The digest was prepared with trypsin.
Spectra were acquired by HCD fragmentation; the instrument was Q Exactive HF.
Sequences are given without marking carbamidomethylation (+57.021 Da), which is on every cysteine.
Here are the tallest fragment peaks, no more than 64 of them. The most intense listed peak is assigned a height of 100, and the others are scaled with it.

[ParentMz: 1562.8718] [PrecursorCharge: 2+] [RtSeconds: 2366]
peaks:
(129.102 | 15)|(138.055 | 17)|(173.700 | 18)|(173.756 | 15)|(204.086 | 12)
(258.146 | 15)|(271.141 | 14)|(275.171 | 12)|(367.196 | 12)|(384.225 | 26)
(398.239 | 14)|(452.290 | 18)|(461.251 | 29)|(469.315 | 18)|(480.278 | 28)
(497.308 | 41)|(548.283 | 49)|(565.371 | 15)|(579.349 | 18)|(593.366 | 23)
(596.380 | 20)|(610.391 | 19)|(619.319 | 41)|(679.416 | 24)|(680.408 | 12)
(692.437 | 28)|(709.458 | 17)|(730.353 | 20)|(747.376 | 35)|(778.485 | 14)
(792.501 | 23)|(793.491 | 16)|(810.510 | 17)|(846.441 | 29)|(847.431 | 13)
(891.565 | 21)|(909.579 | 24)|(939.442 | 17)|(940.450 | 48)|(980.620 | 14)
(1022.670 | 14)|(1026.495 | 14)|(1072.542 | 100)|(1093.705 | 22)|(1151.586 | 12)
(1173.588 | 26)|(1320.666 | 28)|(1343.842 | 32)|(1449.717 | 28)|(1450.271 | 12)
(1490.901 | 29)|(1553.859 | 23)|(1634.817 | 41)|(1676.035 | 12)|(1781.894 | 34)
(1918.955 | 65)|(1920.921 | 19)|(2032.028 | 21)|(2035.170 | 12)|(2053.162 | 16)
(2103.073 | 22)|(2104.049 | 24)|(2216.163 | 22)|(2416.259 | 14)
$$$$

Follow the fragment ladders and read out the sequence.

For precursor m/z 1562.8718 and charge 2+: neutral mass 3123.729 Da.

From the C-terminus, the y series, with water plus one proton (19.018) as its origin:
y2 275.171: +256.153 = possibly K + Q
y3 461.251: +186.080 = W
y4 548.283: +87.032 = S
y5 619.319: +71.036 = A
y6 747.376: +128.057 = Q
y7 846.441: +99.065 = V
y9 1072.542: +226.101 = possibly E + P
y10 1173.588: +101.046 = T
y11 1320.666: +147.078 = F
y12 1449.717: +129.051 = E
y14 1634.817: +185.100 = possibly A + N, or G + K, or G + Q
y15 1781.894: +147.077 = F
y16 1918.955: +137.061 = H
y17 2032.028: +113.073 = L/I
y18 2103.073: +71.045 = A
y19 2216.163: +113.090 = L/I
Mass difference, last y ion to MH+: 908.57 = residues left unassigned

b ladder as read from the N-terminus, with a proton (1.007) as the base:
b? 398.239: +397.232 = residues left unassigned
b? 497.308: +99.069 = V
b? 610.391: +113.083 = L/I
b? 709.458: +99.067 = V
b? 810.510: +101.052 = T
b? 909.579: +99.069 = V
b? 1022.670: +113.091 = L/I
b? 1093.705: +71.035 = A
b? 1343.842: +250.137 = possibly H + L/I
b? 1490.901: +147.059 = F
b? 1676.035: +185.134 = possibly G + K

What the steps support is [397.232]VLVTVLALHF[185.134]EFT[226.101]VQASW[256.153]; they leave the rest open. Any L could be I.

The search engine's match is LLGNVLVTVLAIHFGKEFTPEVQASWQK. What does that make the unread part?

- LLGN: calculated 397.233, observed 397.232
- GK: calculated 185.116, observed 185.134
- PE: calculated 226.095, observed 226.101
- QK: calculated 256.154, observed 256.153
Total: 3123.712 Da calculated, 3123.729 Da from the precursor.

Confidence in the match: 90%
Marked peaks:
| m/z | ion |
|---|---|
| 1072.54 | y9 |
| 1918.96 | y16 |
| 548.28 | y4 |
| 619.32 | y5 |
| 1634.82 | y14 |
| 497.31 | b5 |
| 747.38 | y6 |
| 1781.89 | y15 |
| 1343.84 | b13 |
| 846.44 | y7 |
| 1490.90 | b14 |
| 461.25 | y3 |
| 692.44 | b7-NH3 |
| 480.28 | b5-NH3 |
| 1320.67 | y11 |
| 1449.72 | y12 |
| 384.23 | internal LGNV |
| 1173.59 | y10 |
| 909.58 | b9 |
| 792.50 | b8-H2O |
| 1553.86 | p-H2O²⁺ |
| 593.37 | b6-NH3 |
| 2103.07 | y18 |
| 1093.71 | b11 |
| 2216.16 | y19 |
| 891.57 | b9-H2O |
| 2032.03 | y17 |
| 730.35 | y6-NH3 |
| 610.39 | b6 |
| 469.32 | a5 |
| 810.51 | b8 |
| 709.46 | b7 |
| 793.49 | b8-NH3 |
| 2053.16 | b19 |
| 129.10 | y1-H2O |
| 258.15 | y2-NH3 |
| 1022.67 | b10 |
| 271.14 | internal GNV |
| 398.24 | b4 |
| 2416.26 | y21 |
| 275.17 | y2 |
| 2035.17 | b19-H2O |
| 1676.04 | b16 |